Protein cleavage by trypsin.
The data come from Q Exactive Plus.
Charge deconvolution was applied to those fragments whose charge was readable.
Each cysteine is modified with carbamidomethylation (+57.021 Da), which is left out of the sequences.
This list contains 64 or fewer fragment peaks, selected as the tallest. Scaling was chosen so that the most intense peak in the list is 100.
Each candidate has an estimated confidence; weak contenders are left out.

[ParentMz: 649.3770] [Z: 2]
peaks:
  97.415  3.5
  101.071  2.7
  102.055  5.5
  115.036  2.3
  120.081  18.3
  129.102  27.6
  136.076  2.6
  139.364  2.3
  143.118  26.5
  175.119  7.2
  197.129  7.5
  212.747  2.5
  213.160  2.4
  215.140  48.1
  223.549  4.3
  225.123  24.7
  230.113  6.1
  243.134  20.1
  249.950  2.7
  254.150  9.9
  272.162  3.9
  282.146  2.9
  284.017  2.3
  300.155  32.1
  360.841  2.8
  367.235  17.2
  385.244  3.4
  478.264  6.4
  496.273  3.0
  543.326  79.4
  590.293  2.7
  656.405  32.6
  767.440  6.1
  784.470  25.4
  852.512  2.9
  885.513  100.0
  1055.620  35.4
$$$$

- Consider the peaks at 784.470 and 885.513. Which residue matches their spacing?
  Gap 101.043: threonine (T), residue mass 101.048.

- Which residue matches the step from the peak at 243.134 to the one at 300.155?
  Spacing 57.021 -> glycine (G), residue mass 57.021.

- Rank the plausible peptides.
  1. ELGITQLPASLR, high

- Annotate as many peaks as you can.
  175.119 (y1) | 543.326 (y5) | 656.405 (y6) | 784.470 (y7) | 885.513 (y8) | 1055.620 (y10) | 243.134 (b2) | 300.155 (b3) | 767.440 (y7-17) | 225.123 (b2-18) | 282.146 (b3-18) | 496.273 (b5-18) | 102.055 (a1) | 215.140 (a2) | 272.162 (a3) | 230.113 (internal TQ) | 385.244 (internal LGIT) | 101.071 (immonium Q)

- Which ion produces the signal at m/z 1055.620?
  Assignment for m/z 1055.620: y10, i.e. the last 10 residues (GITQLPASLR), charge 1+.

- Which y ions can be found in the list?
  y1, y5, y6, y7, y8 and y10.

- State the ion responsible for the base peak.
  The ion at m/z 885.513 is y8, corresponding to the last 8 residues (TQLPASLR), charge 1+.

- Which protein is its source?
  Glutamate--ammonia ligase (glnA2, A0A060HLL2), residues 426 to 437.